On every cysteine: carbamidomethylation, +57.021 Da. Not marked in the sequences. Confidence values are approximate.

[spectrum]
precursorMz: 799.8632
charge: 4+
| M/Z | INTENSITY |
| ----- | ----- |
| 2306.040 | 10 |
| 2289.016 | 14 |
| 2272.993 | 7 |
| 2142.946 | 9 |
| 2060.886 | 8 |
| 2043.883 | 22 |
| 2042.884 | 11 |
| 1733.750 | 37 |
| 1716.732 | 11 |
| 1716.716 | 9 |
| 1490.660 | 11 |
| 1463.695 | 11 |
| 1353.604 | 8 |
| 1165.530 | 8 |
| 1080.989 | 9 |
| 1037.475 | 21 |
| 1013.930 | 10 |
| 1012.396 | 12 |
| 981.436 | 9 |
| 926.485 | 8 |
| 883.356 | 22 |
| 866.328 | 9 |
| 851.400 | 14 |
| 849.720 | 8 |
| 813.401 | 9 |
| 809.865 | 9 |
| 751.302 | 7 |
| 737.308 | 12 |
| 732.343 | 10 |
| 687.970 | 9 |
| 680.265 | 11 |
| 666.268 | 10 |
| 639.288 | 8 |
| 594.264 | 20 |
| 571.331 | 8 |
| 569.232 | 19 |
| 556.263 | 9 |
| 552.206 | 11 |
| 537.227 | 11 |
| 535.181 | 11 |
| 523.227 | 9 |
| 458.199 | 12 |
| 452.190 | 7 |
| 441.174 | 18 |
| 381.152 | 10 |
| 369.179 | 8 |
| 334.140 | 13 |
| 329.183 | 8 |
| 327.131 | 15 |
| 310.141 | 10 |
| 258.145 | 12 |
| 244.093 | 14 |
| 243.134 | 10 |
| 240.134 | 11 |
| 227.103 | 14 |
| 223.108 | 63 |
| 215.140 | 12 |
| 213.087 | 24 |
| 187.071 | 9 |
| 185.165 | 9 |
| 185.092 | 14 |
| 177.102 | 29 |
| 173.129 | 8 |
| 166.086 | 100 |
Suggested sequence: PDNNQQADEKAAAHQDPETVEKELEDAGF
Posterior probability: 0.99
Modifications: none
Formula: C133H202N38O54
Matched intensity: 68%
Cleavages seen: 15 of 28
From protein: Major facilitator superfamily (MFS) profile domain-containing protein (mct-3, Q93896)
Protein positions: 2-30
Matched peaks: y1 = 166.09; y2 = 223.11; b16 = 1733.75; b2 = 213.09; b19-NH3 = 2043.88; b8 = 883.36; y9 = 1037.48; b5 = 569.23; b4 = 441.17; b3 = 327.13; b21 = 2289.02; a2 = 185.09; internal-PE = 227.10; internal-QD = 244.09; b9 = 1012.40; internal-EL-CO = 215.14; internal-EK = 258.15; b5-NH3 = 552.21; internal-EK-H2O = 240.13; b6-NH3 = 680.27; y13 = 1463.70; b14 = 1490.66; b19-H2O = 2042.88; y13++ = 732.34; internal-HQD = 381.15; internal-EL = 243.13; b16-NH3 = 1716.72; b15++ = 809.87; b8-NH3 = 866.33; internal-PETVE = 556.26; b20-NH3 = 2142.95; internal-AD = 187.07; b13 = 1353.60; internal-EKA = 329.18; b19 = 2060.89; b7-NH3 = 751.30; internal-AHQD = 452.19

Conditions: The material is from Caenorhabditis elegans. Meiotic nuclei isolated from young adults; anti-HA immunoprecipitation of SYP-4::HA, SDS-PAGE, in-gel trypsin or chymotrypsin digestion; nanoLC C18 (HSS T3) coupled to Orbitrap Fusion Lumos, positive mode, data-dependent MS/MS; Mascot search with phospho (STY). Enzymatic digestion was performed using chymotrypsin.